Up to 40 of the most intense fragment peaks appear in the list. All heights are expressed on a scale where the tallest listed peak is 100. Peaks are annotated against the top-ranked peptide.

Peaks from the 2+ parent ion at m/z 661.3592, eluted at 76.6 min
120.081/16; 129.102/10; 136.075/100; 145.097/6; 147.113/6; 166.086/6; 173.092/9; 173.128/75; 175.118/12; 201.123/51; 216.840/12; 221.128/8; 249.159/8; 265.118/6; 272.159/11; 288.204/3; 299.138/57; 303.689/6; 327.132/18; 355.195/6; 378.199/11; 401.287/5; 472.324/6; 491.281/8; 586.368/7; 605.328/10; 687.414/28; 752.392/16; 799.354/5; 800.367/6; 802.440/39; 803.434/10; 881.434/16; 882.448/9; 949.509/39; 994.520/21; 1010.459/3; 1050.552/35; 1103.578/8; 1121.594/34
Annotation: 120.08 immonium F, 145.10 internal AT-CO, 173.09 internal AT, 173.13 a2, 175.12 y1, 201.12 b2, 272.16 b3, 288.20 y2, 355.20 b4-H2O, 401.29 y3, 472.32 y4, 586.37 y5, 687.41 y6, 802.44 y7, 949.51 y8, 1050.55 y9, 1103.58 y10-H2O, 1121.59 y10
Peptide: SLATFDTNALIR, secure
Chemical formula: C58H96N16O19
Theoretical neutral mass: 1320.7038 Da
Error: +0.1 ppm
Bond coverage: 10 of 11
Organism: Streptococcus mutans
Likely also present: YYIEFNLGSSK [z=2] - 147.11 y1, 327.13 b2, 378.20 y4, 491.28 y5, 605.33 y6, 752.39 y7, 881.43 y8, 994.52 y9

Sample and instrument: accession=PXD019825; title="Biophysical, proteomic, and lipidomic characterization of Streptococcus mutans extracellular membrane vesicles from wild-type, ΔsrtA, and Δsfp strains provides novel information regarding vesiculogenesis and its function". The sample was sourced from Streptococcus mutans serotype C. Enzymatic digestion was performed using trypsin. Measurements were performed with Q Exactive HF as the instrument.